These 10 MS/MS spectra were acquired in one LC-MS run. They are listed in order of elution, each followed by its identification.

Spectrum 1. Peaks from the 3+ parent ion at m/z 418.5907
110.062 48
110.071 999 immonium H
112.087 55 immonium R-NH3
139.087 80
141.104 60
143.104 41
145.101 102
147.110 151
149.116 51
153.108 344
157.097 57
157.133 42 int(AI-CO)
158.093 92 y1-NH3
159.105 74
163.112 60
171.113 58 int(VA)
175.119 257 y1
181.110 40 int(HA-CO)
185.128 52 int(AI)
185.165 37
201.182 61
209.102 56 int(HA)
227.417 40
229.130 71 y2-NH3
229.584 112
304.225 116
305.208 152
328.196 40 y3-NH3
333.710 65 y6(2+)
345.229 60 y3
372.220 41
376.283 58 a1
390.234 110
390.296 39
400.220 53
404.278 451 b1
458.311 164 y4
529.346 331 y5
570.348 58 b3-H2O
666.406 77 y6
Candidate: [iTRAQ8plex]-VPSHAIVAR
Confidence: high, 99%

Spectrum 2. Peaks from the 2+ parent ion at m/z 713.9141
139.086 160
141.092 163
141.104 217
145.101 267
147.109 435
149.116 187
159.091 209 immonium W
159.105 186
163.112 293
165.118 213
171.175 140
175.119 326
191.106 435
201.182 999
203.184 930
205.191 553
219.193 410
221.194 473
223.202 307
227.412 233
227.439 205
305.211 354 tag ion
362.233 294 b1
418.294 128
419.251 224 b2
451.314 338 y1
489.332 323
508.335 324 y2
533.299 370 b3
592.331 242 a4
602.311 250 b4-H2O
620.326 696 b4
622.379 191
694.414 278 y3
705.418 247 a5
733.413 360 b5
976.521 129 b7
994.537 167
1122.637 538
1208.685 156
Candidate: [iTRAQ8plex]-GGNSIWGK[iTRAQ8plex]
Confidence: high, 99%

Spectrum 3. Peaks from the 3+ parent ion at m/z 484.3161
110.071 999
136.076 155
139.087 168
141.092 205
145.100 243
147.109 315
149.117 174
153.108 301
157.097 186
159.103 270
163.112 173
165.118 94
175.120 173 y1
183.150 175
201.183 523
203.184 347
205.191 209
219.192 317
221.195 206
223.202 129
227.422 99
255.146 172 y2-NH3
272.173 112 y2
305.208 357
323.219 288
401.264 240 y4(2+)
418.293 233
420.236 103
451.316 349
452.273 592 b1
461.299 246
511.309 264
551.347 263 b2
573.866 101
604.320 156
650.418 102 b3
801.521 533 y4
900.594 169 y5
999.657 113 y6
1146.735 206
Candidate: [iTRAQ8plex]-FVVPK[iTRAQ8plex]PR
Confidence: high, 99%

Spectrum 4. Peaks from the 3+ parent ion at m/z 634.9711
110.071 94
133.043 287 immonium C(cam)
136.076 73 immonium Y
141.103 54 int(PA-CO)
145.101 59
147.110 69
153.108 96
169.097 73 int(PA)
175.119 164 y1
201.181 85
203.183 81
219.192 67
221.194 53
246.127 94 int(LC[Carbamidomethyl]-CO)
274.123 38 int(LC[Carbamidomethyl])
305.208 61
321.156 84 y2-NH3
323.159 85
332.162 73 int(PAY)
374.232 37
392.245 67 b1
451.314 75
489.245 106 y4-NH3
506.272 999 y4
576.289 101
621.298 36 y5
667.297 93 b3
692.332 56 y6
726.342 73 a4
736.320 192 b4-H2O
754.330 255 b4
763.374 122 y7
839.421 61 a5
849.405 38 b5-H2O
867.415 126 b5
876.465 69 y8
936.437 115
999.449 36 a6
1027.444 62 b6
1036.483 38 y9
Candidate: [iTRAQ8plex]-SDC[Carbamidomethyl]SLC[Carbamidomethyl]LAADPAYR
Confidence: high, 99%

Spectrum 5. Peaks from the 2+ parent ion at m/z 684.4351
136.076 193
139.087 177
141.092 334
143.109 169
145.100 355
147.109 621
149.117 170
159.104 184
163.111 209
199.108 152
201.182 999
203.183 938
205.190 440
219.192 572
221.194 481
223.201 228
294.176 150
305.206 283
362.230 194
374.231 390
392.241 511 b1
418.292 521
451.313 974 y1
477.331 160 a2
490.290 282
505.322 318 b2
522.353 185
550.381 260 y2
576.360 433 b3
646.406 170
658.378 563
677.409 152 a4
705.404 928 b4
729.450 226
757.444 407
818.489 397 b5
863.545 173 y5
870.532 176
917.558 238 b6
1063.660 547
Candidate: [iTRAQ8plex]-SLAEIVK[iTRAQ8plex]
Confidence: high, 98%

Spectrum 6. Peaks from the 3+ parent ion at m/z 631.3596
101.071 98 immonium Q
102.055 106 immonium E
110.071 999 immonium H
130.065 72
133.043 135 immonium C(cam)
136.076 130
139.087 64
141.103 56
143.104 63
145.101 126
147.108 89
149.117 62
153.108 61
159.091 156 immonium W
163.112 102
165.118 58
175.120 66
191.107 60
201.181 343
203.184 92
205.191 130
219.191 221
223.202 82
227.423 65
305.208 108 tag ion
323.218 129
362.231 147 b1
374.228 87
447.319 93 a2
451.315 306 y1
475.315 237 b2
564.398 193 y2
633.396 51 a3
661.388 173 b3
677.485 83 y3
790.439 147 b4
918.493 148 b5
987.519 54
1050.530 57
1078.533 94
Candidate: [iTRAQ8plex]-GLWEQC[Carbamidomethyl]HLLK[iTRAQ8plex]
Confidence: high, 99%

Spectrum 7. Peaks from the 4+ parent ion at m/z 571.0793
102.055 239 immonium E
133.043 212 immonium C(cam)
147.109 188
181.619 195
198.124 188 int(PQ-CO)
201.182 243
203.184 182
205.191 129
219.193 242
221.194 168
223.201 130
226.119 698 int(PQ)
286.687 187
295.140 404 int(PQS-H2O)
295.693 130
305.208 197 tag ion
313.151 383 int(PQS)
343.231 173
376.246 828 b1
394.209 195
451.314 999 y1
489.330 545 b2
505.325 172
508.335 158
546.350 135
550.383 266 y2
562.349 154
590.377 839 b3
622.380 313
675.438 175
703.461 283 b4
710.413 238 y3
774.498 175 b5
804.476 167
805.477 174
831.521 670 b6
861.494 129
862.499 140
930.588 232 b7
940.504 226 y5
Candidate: [iTRAQ8plex]-AITIAGVPQSVTEC[Carbamidomethyl]VK[iTRAQ8plex]
Confidence: high, 99%

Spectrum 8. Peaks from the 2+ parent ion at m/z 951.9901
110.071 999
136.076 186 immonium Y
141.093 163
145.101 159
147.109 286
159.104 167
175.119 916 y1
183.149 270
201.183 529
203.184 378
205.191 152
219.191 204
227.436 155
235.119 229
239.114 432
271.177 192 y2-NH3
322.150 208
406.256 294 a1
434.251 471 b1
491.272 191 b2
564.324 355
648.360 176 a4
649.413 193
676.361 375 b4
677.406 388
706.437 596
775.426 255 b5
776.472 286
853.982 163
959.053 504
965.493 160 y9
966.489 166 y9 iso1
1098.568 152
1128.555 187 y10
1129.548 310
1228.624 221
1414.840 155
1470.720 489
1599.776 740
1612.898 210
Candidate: [iTRAQ8plex]-EGGQVYGTMSGMLIR
Confidence: fairly high, 90%

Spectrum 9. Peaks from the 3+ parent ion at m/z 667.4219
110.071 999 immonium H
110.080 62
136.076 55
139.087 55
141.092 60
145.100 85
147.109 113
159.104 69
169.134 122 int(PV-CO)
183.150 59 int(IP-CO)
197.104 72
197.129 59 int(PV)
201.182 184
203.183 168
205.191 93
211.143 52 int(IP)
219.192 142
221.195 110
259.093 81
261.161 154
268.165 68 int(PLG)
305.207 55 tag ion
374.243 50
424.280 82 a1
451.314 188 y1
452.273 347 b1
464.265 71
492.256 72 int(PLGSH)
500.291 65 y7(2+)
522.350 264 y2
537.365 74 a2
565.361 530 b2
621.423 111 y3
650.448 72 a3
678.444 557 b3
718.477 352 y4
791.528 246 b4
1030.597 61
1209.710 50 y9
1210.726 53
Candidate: [iTRAQ8plex]-FLIIPLGSHPVAK[iTRAQ8plex]
Confidence: high, 99%

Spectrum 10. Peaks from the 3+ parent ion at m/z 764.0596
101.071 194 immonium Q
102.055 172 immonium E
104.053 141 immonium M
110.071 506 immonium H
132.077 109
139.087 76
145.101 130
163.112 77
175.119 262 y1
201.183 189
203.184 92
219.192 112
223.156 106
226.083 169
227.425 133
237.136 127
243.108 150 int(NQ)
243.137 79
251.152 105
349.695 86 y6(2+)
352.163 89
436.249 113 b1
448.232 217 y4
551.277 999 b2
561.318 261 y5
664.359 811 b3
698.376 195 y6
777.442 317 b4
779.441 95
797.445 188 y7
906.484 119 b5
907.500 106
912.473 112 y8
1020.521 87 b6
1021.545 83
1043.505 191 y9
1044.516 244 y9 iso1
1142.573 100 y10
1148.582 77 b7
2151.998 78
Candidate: [iTRAQ8plex]-MDILENQVMDVHLAMAR
Confidence: high, 99%

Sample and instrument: The sample was obtained from Capra hircus. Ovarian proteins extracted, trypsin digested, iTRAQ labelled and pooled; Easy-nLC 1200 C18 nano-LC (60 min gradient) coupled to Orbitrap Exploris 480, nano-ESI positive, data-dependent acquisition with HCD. Experimental condition: strain: Anhui white goat; material: ovary; itraq mix: prepubertal and pubertal ovaries. Proteins were proteolysed with trypsin.